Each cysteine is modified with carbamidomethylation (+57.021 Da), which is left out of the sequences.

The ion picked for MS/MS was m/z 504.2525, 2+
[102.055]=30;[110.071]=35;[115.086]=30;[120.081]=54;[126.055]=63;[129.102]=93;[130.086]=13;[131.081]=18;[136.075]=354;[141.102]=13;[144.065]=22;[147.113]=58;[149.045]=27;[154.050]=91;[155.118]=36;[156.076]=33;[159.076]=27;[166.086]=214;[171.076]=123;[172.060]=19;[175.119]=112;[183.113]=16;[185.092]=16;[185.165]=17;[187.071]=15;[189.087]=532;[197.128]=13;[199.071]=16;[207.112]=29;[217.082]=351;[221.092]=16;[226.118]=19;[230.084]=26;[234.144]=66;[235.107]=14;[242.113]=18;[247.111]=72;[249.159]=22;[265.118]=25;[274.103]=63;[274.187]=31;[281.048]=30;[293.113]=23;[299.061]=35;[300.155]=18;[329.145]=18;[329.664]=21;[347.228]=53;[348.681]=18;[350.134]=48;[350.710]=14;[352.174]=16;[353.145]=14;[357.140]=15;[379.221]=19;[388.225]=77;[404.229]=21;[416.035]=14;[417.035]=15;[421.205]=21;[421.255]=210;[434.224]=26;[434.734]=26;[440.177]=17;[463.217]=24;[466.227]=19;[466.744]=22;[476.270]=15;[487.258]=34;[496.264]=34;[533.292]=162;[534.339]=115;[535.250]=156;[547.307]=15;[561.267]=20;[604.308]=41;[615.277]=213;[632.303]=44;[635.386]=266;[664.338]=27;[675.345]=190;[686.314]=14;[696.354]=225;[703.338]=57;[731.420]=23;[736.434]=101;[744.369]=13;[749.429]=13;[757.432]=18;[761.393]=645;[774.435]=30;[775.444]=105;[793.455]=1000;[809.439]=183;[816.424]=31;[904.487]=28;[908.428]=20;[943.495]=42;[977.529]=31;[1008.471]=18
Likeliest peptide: VM(ox)PQDFVR
Assignment confidence: 0.99
Other contenders: nothing close
Formula: C44H70N12O13S
Calculated monoisotopic mass: 1006.4906 Da
Error: -0.2 ppm
Bond coverage: 6 of 7
Explained peaks:
  175.12 y1
  274.19 y2
  421.26 y3
  664.34 y5
  761.39 y6
  908.43 y7
  247.11 b2
  404.23 y3-NH3
  744.37 y6-NH3
  183.11 b2-CH4SO
  120.08 imm(F)

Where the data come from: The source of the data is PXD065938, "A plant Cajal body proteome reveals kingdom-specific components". Material from Nicotiana benthamiana was analysed. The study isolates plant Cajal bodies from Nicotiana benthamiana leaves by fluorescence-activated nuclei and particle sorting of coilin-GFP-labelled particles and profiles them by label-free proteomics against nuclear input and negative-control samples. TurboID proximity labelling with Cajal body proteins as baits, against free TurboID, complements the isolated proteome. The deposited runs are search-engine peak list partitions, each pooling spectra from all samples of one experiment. Conditions of this sample: material: leaf nuclear fractions and isolated Cajal bodies; extract: fluorescence-activated sorted nuclei and particles, crosslink reversed; method: label-free, Orbitrap Exploris 480, top20 HCD; pooled peak list. Digestion enzyme: trypsin. These are deconvoluted peaks, so an ion of higher charge, the precursor included, can appear at its 1+ m/z.